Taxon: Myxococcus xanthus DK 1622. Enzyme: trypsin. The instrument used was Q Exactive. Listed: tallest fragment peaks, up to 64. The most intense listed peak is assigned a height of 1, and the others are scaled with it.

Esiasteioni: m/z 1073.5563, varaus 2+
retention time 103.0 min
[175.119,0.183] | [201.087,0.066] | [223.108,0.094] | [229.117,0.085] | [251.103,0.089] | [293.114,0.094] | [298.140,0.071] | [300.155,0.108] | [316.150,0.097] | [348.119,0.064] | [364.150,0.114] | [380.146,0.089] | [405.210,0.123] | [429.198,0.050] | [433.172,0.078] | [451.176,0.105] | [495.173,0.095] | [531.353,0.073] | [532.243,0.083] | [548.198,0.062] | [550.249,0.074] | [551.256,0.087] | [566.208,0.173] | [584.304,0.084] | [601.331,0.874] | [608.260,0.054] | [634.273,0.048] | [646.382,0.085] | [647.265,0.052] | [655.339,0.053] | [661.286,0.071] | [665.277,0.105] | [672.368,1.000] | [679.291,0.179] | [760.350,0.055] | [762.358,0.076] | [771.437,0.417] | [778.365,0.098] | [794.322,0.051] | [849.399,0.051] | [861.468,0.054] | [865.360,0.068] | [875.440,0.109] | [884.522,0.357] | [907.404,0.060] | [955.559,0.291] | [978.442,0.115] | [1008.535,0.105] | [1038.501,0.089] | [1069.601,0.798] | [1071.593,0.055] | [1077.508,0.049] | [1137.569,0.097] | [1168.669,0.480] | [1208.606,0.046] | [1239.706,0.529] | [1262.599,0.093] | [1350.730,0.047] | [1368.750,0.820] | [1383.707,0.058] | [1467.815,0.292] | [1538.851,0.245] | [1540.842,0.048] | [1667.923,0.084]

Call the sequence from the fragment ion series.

In neutral form, the 2+ precursor at m/z 1073.5563 has a mass of 2145.098 Da.

y series from the C-terminal end, starting value H2O + H+ (19.018):
y1 175.119: +156.101 = R
y3 405.210: +230.091 = a gap that may be E + T, or M + V (this step gives no order)
y5 601.331: +196.121 = a gap that may be P + V (this step gives no order)
y6 672.368: +71.037 = A
y7 771.437: +99.069 = V
y8 884.522: +113.085 = L/I
y9 955.559: +71.037 = A
y10 1069.601: +114.042 = N
y11 1168.669: +99.068 = V
y12 1239.706: +71.037 = A
y13 1368.750: +129.044 = E
y14 1467.815: +99.065 = V
y15 1538.851: +71.036 = A
Delta (MH+ - last y): 607.25 = a stretch of undetermined residues

The b ions, taken from the N-terminus, build up from a proton (1.007):
b2 229.117: +228.110 = a gap that may be D + L/I, or E + V, or M + P (this step gives no order)
b3 316.150: +87.033 = S
b5 608.260: +292.110 = a gap that may be E + Y (this step gives no order)
b6 679.291: +71.031 = A
b7 778.365: +99.074 = V
b8 907.404: +129.039 = E
b9 978.442: +71.038 = A
b10 1077.508: +99.066 = V
b12 1262.599: +185.091 = a gap that may be A + N, or G + Q (this step gives no order)

Sequence with mass gaps: <228.110>S<292.110>AVEAVNALVA<196.121><230.091>R. Any L could be I.

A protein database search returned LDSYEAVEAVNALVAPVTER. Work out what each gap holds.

Gap 228.110 -> LD (228.111)
Gap 292.110 -> YE (292.106)
Gap 196.121 -> PV (196.121)
Gap 230.091 -> TE (230.090)
Peptide mass: 2145.095 Da (calculated).

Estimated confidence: 0.99
Fragment ions:
y1+	175.119
int(EA)	201.087
int(SY-CO)	223.108
b2+	229.117
int(SY)	251.103
int(YE)	293.114
b3-H2O+	298.140
int(EAV)	300.155
b3+	316.150
int(YEA)	364.150
int(SYE)	380.146
y3+	405.210
int(EAVE)	429.198
int(DSYE)	495.173
y5-NH3+	584.304
y5+	601.331
b5+	608.260
y6-NH3+	655.339
b6-H2O+	661.286
y6+	672.368
b6+	679.291
b7-H2O+	760.350
y7+	771.437
b7+	778.365
y8+	884.522
b8+	907.404
y9+	955.559
b9+	978.442
y10+	1069.601
b10+	1077.508
y11+	1168.669
y12+	1239.706
b12+	1262.599
y13-H2O+	1350.730
y13+	1368.750
y14+	1467.815
y15+	1538.851